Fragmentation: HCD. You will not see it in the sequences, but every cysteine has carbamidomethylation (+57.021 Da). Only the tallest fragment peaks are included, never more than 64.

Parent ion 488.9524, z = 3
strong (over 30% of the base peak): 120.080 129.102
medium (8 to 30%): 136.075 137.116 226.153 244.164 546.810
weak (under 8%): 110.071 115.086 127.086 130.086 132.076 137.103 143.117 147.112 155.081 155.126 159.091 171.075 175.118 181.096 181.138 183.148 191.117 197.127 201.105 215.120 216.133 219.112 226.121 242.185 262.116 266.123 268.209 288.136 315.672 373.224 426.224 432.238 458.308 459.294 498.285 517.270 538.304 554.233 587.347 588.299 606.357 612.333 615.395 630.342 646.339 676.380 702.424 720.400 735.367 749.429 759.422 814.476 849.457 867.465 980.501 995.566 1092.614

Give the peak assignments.
147.112 [y1] | 244.164 [y2] | 459.294 [y4] | 606.357 [y5] | 720.400 [y6] | 867.465 [y7] | 995.566 [y8] | 498.285 [y8^2+] | 1092.614 [y9] | 546.810 [y9^2+] | 612.333 [y10^2+] | 676.380 [y11^2+] | 242.185 [b2] | 373.224 [b3] | 129.102 [y1-H2O] | 130.086 [y1-NH3] | 226.153 [y2-H2O] | 849.457 [y7-H2O] | 120.080 [imm(F)]

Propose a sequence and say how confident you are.
IKMPKFNFSKPK, very high, 99%

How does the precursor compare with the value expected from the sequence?
The calculated m/z is 488.9514, so the error is +2.1 ppm.